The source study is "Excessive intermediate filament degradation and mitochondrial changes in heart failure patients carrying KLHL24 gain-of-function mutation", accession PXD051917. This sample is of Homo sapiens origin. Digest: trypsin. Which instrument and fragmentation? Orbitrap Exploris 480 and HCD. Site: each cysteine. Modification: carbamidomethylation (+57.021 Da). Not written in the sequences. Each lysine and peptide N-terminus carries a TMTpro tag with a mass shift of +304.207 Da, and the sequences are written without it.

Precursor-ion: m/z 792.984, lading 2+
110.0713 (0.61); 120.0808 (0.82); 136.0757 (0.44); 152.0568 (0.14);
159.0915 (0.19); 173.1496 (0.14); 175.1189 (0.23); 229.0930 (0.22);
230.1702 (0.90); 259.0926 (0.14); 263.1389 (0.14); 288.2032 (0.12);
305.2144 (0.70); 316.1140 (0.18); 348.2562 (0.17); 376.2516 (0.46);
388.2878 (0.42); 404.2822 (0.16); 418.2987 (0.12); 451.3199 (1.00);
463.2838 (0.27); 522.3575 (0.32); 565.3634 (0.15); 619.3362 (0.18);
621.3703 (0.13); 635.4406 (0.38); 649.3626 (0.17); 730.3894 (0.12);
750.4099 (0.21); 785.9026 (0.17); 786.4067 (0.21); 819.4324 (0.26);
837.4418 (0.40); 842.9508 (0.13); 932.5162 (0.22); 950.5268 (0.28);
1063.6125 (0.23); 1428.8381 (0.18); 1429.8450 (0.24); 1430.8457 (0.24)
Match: ASWTSILAK, 0.99
Modified residues: only the fixed ones
Chemical formula: C61[13C]14H123N13[15N]4O19
Intensity explained: 46%
Bond coverage: 8 of 8
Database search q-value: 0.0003
Residues the ladder does not order: none
Peak identities:
110.0713 (0.61) = unassigned; 120.0808 (0.82) = unassigned; 136.0757 (0.44) = unassigned; 152.0568 (0.14) = unassigned;
159.0915 (0.19) = imm. W; 173.1496 (0.14) = unassigned; 175.1189 (0.23) = unassigned; 229.0930 (0.22) = unassigned;
230.1702 (0.90) = unassigned; 259.0926 (0.14) = unassigned; 263.1389 (0.14) = unassigned; 288.2032 (0.12) = unassigned;
305.2144 (0.70) = whole tag; 316.1140 (0.18) = unassigned; 348.2562 (0.17) = a1; 376.2516 (0.46) = b1;
388.2878 (0.42) = unassigned; 404.2822 (0.16) = unassigned; 418.2987 (0.12) = unassigned; 451.3199 (1.00) = y1;
463.2838 (0.27) = b2; 522.3575 (0.32) = y2; 565.3634 (0.15) = unassigned; 619.3362 (0.18) = unassigned;
621.3703 (0.13) = a3; 635.4406 (0.38) = y3; 649.3626 (0.17) = b3; 730.3894 (0.12) = unassigned;
750.4099 (0.21) = b4; 785.9026 (0.17) = unassigned; 786.4067 (0.21) = unassigned; 819.4324 (0.26) = b5-H2O;
837.4418 (0.40) = b5; 842.9508 (0.13) = unassigned; 932.5162 (0.22) = b6-H2O; 950.5268 (0.28) = b6;
1063.6125 (0.23) = b7; 1428.8381 (0.18) = unassigned; 1429.8450 (0.24) = unassigned; 1430.8457 (0.24) = unassigned